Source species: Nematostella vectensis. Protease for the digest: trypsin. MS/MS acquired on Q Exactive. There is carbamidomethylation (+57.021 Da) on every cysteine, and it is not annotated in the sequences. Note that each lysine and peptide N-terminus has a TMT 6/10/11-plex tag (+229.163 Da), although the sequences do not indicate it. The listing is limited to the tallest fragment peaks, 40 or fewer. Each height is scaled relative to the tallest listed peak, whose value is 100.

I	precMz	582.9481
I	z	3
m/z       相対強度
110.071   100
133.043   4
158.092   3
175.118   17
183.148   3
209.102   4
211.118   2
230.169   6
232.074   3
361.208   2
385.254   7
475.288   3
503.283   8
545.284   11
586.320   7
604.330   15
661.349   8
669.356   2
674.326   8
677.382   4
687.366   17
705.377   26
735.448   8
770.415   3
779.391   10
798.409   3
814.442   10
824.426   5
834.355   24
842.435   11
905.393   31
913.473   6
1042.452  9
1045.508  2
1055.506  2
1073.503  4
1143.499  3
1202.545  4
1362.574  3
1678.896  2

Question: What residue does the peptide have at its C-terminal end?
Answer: It is arginine (R).

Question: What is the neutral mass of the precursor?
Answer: The neutral mass is 1745.822 Da, from (m/z − 1.00728) × 3.

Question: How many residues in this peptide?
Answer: A total of 12 residues.

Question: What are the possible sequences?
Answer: CLTTHACECPLR, almost certain, 99%

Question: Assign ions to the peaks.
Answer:
110.071	immonium H
133.043	immonium C(cam)
158.092	y1-NH3
175.118	y1
209.102	int HA
230.169	intact tag
232.074	int AC
385.254	y3
475.288	a2
503.283	b2
545.284	y4
586.320	b3-H2O
604.330	b3
674.326	y5
677.382	a4
687.366	b4-H2O
705.377	b4
814.442	a5
824.426	b5-H2O
834.355	y6
842.435	b5
905.393	y7
913.473	b6
1042.452	y8
1045.508	a7
1073.503	b7
1143.499	y9
1202.545	b8
1362.574	b9

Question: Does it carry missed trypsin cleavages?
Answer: Zero.

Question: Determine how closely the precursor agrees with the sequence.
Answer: Computed m/z 582.9478, giving +0.6 ppm error.